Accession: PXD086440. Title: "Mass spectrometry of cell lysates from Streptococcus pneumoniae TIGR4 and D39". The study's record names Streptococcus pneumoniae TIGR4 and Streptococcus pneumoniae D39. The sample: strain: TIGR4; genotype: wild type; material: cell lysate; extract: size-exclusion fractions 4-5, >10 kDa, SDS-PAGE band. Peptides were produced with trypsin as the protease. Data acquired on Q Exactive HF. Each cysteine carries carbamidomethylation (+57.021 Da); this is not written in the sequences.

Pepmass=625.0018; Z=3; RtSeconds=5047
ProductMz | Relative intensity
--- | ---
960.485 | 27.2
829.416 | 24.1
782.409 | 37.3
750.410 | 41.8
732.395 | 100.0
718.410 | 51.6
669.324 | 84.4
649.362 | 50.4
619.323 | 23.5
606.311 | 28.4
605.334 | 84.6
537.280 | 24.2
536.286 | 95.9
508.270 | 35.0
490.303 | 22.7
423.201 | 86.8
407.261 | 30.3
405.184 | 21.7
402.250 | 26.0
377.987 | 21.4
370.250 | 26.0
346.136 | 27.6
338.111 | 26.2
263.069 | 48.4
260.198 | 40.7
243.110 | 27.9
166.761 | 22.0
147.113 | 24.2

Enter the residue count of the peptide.
Peptide length = 16 residues.

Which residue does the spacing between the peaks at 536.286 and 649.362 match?
The interval measures 113.076 and matches leucine or isoleucine (L/I), residue mass 113.084.

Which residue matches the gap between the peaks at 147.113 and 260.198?
They sit 113.085 apart, and that matches leucine or isoleucine (L/I) (residue mass 113.084).

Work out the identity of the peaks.
- y1 +K, 147.113
- y2 +L, 260.198
- y3 +F, 407.261
- y5 +DM(+15.99), 669.324
- y6 +I, 782.409
- b4, 423.201
- b5 +I, 536.286
- b6 +L, 649.362
- b7 +T, 750.410
- y4-CH4SO, 490.303
- y4-NH3, 537.280
- y6-CH4SO, 718.410
- b4-H2O, 405.184
- b7-H2O, 732.395
- precursor-NH3³⁺, 619.323
- NQ internal, 243.110
- DM(+15.99) internal, 263.069

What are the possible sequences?
  LDHGILTVNQIDM(+15.99)FLK | secure